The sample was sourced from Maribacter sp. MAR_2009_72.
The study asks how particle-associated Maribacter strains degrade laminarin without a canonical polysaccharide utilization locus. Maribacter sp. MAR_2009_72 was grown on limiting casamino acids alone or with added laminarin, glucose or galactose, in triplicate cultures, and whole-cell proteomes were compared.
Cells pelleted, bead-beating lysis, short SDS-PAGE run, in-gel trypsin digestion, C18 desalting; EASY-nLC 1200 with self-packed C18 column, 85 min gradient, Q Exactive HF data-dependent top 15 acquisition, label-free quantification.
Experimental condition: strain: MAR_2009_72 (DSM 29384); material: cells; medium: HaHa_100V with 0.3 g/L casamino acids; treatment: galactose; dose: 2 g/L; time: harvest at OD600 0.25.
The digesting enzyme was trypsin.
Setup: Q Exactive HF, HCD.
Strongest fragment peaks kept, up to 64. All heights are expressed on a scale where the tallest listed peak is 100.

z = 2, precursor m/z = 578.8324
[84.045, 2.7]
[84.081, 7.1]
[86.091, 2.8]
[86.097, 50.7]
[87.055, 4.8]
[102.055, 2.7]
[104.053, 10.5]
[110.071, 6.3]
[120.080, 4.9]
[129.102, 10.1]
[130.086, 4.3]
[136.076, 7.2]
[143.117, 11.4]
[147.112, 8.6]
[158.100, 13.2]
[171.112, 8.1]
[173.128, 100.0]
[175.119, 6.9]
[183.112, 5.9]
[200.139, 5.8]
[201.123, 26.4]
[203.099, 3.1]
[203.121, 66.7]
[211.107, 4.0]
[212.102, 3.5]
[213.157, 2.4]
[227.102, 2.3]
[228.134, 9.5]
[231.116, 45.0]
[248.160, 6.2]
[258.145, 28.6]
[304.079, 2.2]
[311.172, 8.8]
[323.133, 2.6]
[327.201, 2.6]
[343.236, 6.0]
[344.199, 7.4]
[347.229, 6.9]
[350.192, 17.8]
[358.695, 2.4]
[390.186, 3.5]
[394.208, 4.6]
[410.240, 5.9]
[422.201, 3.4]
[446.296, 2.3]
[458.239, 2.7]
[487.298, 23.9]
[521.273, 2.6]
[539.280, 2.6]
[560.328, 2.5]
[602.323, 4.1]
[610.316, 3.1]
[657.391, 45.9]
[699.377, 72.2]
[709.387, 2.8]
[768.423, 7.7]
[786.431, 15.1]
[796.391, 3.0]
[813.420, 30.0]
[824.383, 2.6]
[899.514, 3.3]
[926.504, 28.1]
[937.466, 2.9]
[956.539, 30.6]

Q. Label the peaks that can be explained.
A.
- 84.045: immonium E-18
- 84.081: immonium K-17
- 86.097: immonium L/I
- 87.055: immonium N
- 102.055: immonium E
- 129.102: y1-18
- 130.086: y1-17
- 143.117: LG-28 internal
- 147.112: y1
- 171.112: LG internal
- 173.128: a2
- 183.112: b2-18
- 201.123: b2
- 212.102: PN internal
- 227.102: EP internal
- 248.160: y2
- 258.145: b3
- 311.172: PNV internal
- 347.229: y3
- 410.240: PNVV internal
- 446.296: y4
- 657.391: y6
- 768.423: y7-18
- 786.431: y7
- 899.514: y8
- 956.539: y9

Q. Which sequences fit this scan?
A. SLGLEPNVVTK (99%)
Apparently also in the isolation window: MVLNPDVNVR (2+, m/z 578.81): y1 175.119, b2 231.116, b3 344.199, b4 458.239, y4 487.298, y5 602.323, y6 699.377, y7 813.420, y8 926.504